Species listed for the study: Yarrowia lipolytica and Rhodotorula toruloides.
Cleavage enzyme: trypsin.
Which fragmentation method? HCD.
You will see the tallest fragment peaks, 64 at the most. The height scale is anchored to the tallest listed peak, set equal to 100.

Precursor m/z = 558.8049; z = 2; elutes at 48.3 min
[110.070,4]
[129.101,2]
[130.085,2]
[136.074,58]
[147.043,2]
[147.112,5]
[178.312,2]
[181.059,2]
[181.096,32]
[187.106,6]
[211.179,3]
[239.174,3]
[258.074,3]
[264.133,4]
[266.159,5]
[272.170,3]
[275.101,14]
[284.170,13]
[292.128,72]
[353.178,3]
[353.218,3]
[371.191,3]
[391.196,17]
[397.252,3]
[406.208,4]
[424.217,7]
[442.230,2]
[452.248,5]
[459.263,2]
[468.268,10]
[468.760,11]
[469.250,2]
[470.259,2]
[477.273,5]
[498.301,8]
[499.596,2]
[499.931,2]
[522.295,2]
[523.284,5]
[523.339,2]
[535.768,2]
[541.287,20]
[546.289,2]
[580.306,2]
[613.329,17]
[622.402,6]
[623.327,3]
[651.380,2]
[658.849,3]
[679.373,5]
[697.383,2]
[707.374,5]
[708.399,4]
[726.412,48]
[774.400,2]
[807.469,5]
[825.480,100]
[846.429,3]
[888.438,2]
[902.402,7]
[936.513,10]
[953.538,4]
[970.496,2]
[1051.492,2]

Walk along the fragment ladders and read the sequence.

The neutral mass calculated from the precursor m/z 558.8049 and charge 2+ is 1115.595 Da.

y ladder from the C-terminus, baseline water + proton = 19.018:
y1 147.112: +128.094 = K
y2 284.170: +137.058 = H
y3 397.252: +113.082 = L/I
y4 498.301: +101.049 = T
y5 613.329: +115.028 = D
y6 726.412: +113.083 = L/I
y7 825.480: +99.068 = V
y8 953.538: +128.058 = Q
From the last y ion to the whole peptide (MH+): 163.06 = Y

b ions, from the N-terminus, starting at a proton (1.007):
b2 292.128: +291.121 = a gap (could be Q + Y, in either order)
b3 391.196: +99.068 = V
b ion 970.496: +579.300 = an open gap
Taking water and the last b ion from MH+ leaves 128.10 = K

The match is the peptide YQVIDTLHK. Its calculated mass is 1115.598 Da. The ladders do not distinguish L from I.

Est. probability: 0.99
Marked peaks: 147.11 -> y1; 284.17 -> y2; 397.25 -> y3; 498.30 -> y4; 613.33 -> y5; 726.41 -> y6; 825.48 -> y7; 953.54 -> y8; 477.27 -> y8++; 292.13 -> b2; 391.20 -> b3; 970.50 -> b8; 129.10 -> y1-H2O; 130.09 -> y1-NH3; 266.16 -> y2-H2O; 708.40 -> y6-H2O; 807.47 -> y7-H2O; 936.51 -> y8-NH3; 468.27 -> y8-H2O++; 468.76 -> y8-NH3++; 275.10 -> b2-NH3; 264.13 -> a2; 110.07 -> imm. H; 136.07 -> imm. Y